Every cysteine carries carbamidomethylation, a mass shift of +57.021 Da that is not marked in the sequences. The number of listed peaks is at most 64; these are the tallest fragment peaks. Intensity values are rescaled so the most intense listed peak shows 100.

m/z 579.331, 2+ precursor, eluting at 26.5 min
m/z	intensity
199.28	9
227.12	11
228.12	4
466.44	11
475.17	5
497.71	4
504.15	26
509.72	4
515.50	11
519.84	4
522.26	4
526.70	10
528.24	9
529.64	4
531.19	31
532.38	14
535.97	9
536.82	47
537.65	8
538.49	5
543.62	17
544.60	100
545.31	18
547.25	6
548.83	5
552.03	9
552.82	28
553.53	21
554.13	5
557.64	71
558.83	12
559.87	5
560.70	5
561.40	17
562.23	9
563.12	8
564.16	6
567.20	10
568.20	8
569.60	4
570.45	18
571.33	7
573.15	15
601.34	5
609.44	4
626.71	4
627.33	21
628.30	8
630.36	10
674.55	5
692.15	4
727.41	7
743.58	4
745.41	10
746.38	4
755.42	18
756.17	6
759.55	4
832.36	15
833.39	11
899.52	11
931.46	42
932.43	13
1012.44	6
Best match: LIVSDVPGTTR
Match confidence: near certain, 99%
Other contenders: none in contention
Chemical formula: C50H88N14O17; Monoisotopic mass: 1156.6452 Da; Backbone bonds with an ion: 5 of 10; Organism: Eubacterium limosum; Measured neutral mass: 1156.647 Da; Order not fixed by the main ion series: P7-R11
Ion assignments:
mz,ion
931.46,y9
531.19,y5
627.33,b6
570.45,precursor-H2O 2+
832.36,y8
532.38,y5 13C
932.43,y9 13C
227.12,b2
466.44,y9 2+
745.41,y7
630.36,y6
199.28,a2
528.24,b5
628.30,b6 13C
727.41,y7-H2O
609.44,b6-H2O
746.38,y7 13C

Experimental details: The sample was taken from Eubacterium limosum. Sample conditions: strain: ATCC 8486; genome: CP019962.1; material: cells; treatment: gamma-butyrobetaine as growth substrate; dose: 50 mM; medium: defined anaerobic low salt medium. The digesting enzyme was trypsin. The measurements were made on Orbitrap Fusion. Low-resolution MS/MS; allow 0.5 m/z on fragment masses.